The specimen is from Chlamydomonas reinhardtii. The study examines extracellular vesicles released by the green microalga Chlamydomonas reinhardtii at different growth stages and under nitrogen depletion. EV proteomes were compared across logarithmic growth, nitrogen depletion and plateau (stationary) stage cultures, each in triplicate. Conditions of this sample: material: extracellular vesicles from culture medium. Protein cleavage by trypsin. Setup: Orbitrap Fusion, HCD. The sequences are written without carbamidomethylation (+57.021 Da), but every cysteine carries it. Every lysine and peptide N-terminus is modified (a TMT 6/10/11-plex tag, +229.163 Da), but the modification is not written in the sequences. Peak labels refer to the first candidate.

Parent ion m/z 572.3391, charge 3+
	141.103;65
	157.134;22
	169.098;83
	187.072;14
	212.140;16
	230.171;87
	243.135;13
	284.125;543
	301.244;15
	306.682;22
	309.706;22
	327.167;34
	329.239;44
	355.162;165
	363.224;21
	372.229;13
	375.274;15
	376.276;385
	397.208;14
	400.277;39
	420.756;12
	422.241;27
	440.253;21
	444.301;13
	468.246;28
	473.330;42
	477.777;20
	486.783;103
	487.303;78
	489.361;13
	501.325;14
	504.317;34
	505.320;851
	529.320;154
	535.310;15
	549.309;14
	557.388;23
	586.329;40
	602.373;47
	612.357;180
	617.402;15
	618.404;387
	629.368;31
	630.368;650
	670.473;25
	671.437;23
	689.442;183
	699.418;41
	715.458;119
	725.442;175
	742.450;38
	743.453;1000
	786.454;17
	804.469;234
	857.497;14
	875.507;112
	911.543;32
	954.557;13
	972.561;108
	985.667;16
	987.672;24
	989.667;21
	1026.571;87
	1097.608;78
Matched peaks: 141.103 (PA-CO internal), 169.098 (PA internal), 187.072 (AD internal), 230.171 (intact tag), 243.135 (LE internal), 284.125 (PAD internal), 301.244 (a1+), 309.706 (y3++), 329.239 (b1+), 355.162 (PADA internal), 376.276 (y1+), 397.208 (LPAD internal), 400.277 (b2+), 468.246 (PADAL internal), 477.777 (y7-H2O++), 486.783 (y7++), 501.325 (a3+), 505.320 (y2+), 529.320 (b3+), 602.373 (a4+), 612.357 (b4-H2O+), 618.404 (y3+), 630.368 (b4+), 671.437 (y4-H2O+), 689.442 (y4+), 715.458 (a5+), 725.442 (b5-H2O+), 743.453 (b5+), 786.454 (y5-H2O+), 804.469 (y5+), 857.497 (y6-H2O+), 875.507 (y6+), 911.543 (b7+), 954.557 (y7-H2O+), 972.561 (y7+), 1026.571 (b8+), 1097.608 (b9+)
Peptide call: VAETLPADALEK, secure
Molecular formula: C71[13C]8H133N15[15N]2O24; Precursor mass error: +2.1 ppm; Bonds covered: 11 of 11; Protein match: NAD(P)H dehydrogenase (quinone) (CHLRE_10g456000v5, A8I0H0); Precursor neutral mass: 1713.995 Da